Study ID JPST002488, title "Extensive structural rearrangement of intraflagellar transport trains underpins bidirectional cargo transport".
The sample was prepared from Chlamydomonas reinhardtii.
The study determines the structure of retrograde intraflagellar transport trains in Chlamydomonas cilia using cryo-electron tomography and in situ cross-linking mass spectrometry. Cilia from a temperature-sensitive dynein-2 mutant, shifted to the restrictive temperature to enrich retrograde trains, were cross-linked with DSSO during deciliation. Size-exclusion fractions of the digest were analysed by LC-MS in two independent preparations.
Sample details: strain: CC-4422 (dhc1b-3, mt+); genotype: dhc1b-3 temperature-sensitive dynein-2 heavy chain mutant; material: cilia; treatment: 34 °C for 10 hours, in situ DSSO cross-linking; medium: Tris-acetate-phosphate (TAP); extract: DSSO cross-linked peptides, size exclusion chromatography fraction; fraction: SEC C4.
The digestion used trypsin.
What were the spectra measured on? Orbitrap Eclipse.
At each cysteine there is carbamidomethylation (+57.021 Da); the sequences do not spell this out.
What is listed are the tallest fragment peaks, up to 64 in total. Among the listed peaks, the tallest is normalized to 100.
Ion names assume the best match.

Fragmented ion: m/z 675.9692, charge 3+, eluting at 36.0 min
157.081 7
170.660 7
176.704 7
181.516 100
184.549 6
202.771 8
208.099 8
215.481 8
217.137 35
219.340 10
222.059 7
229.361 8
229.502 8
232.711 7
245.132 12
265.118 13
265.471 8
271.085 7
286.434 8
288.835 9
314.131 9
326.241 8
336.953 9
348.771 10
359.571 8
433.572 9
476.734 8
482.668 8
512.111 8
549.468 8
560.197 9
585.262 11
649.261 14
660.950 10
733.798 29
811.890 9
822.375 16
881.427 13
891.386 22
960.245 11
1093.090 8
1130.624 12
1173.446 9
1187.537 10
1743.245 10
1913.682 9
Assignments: y(5)+ at 649.261, y(12)++ at 733.798, y(15)++ +TTI at 891.386, b(2)+ +ML at 245.132, y(5)-CH4SO+ at 585.262, a(2)+ at 217.137
Proposed peptide: MLTTIDGCEKLDPDDM(+15.99)R (confidence 60%)
Measured neutral mass: 2024.886 Da